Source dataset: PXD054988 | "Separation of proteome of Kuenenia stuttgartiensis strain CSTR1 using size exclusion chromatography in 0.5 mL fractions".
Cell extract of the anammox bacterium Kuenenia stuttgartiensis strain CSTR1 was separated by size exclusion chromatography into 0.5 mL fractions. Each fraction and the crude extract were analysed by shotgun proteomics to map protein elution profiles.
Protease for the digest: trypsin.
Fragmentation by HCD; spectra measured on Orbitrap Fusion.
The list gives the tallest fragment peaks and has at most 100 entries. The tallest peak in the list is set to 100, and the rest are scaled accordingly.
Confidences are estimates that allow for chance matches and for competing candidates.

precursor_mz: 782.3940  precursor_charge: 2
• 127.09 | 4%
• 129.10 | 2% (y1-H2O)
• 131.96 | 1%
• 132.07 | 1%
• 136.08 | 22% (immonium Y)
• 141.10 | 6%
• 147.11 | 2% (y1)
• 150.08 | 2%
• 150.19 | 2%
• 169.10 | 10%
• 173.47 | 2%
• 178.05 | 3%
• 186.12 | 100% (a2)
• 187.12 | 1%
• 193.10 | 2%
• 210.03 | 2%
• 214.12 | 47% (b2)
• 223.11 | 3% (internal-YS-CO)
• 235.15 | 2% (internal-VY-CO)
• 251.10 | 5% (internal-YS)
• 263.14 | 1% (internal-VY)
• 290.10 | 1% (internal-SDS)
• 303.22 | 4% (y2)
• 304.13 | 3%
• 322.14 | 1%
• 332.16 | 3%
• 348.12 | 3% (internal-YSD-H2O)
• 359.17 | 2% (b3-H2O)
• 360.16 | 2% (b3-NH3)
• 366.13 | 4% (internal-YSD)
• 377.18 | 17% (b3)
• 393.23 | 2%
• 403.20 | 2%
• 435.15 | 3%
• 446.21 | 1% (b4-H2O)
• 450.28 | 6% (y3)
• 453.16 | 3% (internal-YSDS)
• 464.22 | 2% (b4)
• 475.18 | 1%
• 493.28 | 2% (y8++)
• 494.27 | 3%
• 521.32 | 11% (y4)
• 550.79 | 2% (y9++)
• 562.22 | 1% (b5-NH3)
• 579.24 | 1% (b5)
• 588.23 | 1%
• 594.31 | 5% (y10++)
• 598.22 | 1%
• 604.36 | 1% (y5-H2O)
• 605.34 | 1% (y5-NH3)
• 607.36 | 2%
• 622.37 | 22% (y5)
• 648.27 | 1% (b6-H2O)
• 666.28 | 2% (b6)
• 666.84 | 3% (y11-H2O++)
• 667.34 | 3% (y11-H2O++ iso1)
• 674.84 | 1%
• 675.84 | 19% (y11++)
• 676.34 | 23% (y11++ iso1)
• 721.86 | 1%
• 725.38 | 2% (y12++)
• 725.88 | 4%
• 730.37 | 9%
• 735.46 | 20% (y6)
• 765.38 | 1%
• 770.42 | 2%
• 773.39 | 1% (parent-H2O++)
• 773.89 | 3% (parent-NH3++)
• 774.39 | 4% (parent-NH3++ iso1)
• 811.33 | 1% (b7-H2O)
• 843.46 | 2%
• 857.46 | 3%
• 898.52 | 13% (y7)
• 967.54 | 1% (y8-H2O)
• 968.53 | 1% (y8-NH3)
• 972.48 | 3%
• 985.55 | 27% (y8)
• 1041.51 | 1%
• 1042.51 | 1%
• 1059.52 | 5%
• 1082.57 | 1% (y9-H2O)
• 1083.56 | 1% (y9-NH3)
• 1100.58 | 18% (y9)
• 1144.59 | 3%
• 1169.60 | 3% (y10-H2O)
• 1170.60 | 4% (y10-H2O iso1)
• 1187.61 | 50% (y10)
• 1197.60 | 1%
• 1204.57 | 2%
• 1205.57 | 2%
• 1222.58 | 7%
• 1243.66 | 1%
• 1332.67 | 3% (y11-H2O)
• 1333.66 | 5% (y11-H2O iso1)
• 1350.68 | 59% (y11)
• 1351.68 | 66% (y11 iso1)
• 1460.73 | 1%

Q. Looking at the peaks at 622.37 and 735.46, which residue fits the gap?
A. Observed difference: 113.09. Matching residue: leucine or isoleucine (L/I). Residue mass: 113.08.

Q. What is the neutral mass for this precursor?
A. Take the m/z, subtract 1.00728, multiply what remains by 2, and you get 1562.773 Da.

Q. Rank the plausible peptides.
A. NVYSDSYLTAFRK
Probability correct: 99%

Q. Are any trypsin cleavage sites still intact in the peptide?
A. It contains 1, located after R12.

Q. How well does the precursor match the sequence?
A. Calculated m/z 782.3937 implies an error of +0.3 ppm.

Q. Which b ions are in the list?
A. b2, b3, b4, b5 and b6.